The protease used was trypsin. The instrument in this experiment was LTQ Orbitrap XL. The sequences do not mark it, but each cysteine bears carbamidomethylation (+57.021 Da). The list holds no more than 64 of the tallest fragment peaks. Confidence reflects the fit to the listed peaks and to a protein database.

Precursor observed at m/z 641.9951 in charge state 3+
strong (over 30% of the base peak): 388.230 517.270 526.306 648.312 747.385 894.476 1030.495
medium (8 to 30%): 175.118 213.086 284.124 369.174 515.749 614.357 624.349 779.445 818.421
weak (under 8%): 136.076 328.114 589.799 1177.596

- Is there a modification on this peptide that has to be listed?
  Nope.

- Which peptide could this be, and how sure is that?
  LRQQPGVDPDAVMEGVGR, probability 99%

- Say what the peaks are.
  175.118 y1+
213.086 internal-DP
284.124 internal-PDA
328.114 internal-DPD
369.174 internal-PGVD
388.230 y4+
515.749 y10++
517.270 y5+
526.306 b4+
648.312 y6+
747.385 y7+
779.445 b7+
818.421 y8+
894.476 b8+
1030.495 y10+
1177.596 b11+

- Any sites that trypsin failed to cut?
  Missed cleavage count: 1; located after R2.

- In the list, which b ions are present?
  b4, b7, b8 and b11.

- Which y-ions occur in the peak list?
  y1, y4, y5, y6, y7, y8 and y10.

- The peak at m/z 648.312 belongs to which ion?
  The ion observed at m/z 648.312 is y6+. It represents the last 6 residues (MEGVGR), charge 1+.